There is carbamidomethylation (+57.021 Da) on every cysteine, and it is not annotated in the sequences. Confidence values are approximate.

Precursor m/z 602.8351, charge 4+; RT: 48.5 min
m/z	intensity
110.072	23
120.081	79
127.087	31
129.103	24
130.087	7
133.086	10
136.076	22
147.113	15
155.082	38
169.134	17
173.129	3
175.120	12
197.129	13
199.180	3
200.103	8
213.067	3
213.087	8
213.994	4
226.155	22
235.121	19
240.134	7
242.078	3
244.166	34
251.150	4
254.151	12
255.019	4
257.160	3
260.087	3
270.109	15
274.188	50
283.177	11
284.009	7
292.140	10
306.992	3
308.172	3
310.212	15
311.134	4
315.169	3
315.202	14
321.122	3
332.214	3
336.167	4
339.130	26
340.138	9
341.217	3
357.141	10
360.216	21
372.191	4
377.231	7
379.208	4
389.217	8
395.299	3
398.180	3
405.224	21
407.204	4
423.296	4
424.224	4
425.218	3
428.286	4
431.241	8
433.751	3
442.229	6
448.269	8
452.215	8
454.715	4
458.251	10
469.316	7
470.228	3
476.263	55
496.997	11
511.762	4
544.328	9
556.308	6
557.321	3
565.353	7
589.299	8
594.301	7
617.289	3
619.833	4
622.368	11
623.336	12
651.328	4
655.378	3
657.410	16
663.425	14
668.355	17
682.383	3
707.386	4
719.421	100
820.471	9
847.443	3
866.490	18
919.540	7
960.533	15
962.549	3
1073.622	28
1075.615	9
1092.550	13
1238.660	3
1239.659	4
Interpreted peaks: H immonium 110.072; F immonium 120.081; a2 127.087; y1-18 129.103; y1-17 130.087; Y immonium 136.076; y1 147.113; b2 155.082; int(PV-28) 169.134; int(PV) 197.129; int(PN(deam)) 213.087; a3 226.155; int(PH) 235.121; int(N(deam)GS-18) 242.078; y2 244.166; int(HL) 251.150; b3 254.151; int(N(deam)GS) 260.087; int(PN(deam)G) 270.109; y5(2+) 283.177; int(PGH) 292.140; int(GHL) 308.172; int(PVL) 310.212; y3 315.202; int(PN(deam)GS) 357.141; y7(2+) 360.216; int(GHLA) 379.208; int(YPH) 398.180; int(PGHL) 405.224; int(PVLL) 423.296; b8(2+) 424.224; y4 428.286; int(PHPV) 431.241; y8(2+) 433.751; int(PN(deam)GSL) 470.228; int(PGHLA) 476.263; int(PHPVL) 544.328; y5 565.353; int(PVYPH) 594.301; y12(2+) 619.833; y6 622.368; a6 623.336; b6 651.328; int(PHPVLL) 657.410; y13(2+) 668.355; y7 719.421; b8 847.443; y8 866.490; b9 960.533; y9-17 962.549; b10 1073.622; y12 1238.660; y12 iso1 1239.659
Peptide call: GPVYPHPVLLPN(deam)GSLFPGHLAPK - confident, 99%
Chemical formula: C116H174N28O28 | Intensity explained: 71% | Bond coverage: 15 of 22 | Measured neutral mass: 2407.311 Da | Order not fixed by the main ion series: G1-P2, Y4-H6, P7-V8, N12-L15

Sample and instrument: This sample is of Homo sapiens origin. Proteins were digested with trypsin. Fragmentation: HCD.